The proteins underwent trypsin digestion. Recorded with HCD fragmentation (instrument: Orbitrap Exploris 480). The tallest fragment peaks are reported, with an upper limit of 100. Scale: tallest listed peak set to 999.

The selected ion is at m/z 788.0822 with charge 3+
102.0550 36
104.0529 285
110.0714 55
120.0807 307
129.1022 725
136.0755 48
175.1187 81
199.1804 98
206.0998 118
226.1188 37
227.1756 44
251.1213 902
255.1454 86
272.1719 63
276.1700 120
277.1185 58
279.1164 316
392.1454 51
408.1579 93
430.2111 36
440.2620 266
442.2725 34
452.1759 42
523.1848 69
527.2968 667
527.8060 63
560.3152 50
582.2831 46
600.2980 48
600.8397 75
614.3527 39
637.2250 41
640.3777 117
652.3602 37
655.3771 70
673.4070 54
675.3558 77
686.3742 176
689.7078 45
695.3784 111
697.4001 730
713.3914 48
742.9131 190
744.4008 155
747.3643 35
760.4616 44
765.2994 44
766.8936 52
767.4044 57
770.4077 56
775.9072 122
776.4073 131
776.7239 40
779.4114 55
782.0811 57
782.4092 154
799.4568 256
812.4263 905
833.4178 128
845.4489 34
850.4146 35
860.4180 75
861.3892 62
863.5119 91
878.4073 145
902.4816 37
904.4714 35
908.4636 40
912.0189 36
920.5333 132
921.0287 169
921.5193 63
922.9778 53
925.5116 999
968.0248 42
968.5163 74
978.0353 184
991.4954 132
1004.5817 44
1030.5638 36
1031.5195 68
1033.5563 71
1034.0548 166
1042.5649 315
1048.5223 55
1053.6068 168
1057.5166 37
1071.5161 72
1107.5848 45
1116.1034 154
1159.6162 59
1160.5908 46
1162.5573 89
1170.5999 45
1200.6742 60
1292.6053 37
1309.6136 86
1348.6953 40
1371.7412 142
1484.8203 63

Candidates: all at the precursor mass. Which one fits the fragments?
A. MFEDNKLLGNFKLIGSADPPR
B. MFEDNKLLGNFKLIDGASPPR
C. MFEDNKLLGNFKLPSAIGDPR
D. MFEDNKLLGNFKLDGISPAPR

Chosen: D (MFEDNKLLGNFKLDGISPAPR). Matched fragment ions of the b and y series: 29 for A, 28 for B, 28 for C and 32 for D.

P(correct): 0.99
Identified fragments: 102.0550 E immonium | 104.0529 M immonium | 120.0807 F immonium | 175.1187 y1 | 199.1804 LL-CO internal | 227.1756 LL internal | 251.1213 a2 | 255.1454 y2-NH3 | 272.1719 y2 | 276.1700 FK internal | 277.1185 FE internal | 279.1164 b2 | 392.1454 FED internal | 408.1579 b3 | 440.2620 y4 | 523.1848 b4 | 527.2968 y5 | 600.8397 y11++ | 637.2250 b5 | 640.3777 y6 | 652.3602 y18+++ | 686.3742 y13++ | 695.3784 y19+++ | 697.4001 y7 | 742.9131 y14++ | 744.4008 y20+++ | 766.8936 b13-H2O++ | 775.9072 b13++ | 776.4073 b13++ 13C | 782.0811 parent-H2O+++ | 782.4092 parent-NH3+++ | 799.4568 y15++ | 812.4263 y8 | 833.4178 b14++ | 850.4146 a7 | 861.3892 b7-NH3 | 863.5119 y16++ | 878.4073 b7 | 912.0189 y17-NH3++ | 920.5333 y17++ | 921.0287 y17++ 13C | 925.5116 y9 | 978.0353 y18++ | 991.4954 b8 | 1033.5563 y19-H2O++ | 1034.0548 y19-NH3++ | 1042.5649 y19++ | 1048.5223 b9 | 1053.6068 y10 | 1107.5848 y20-NH3++ | 1116.1034 y20++ | 1162.5573 b10 | 1200.6742 y11 | 1292.6053 b11-NH3 | 1309.6136 b11 | 1371.7412 y13 | 1484.8203 y14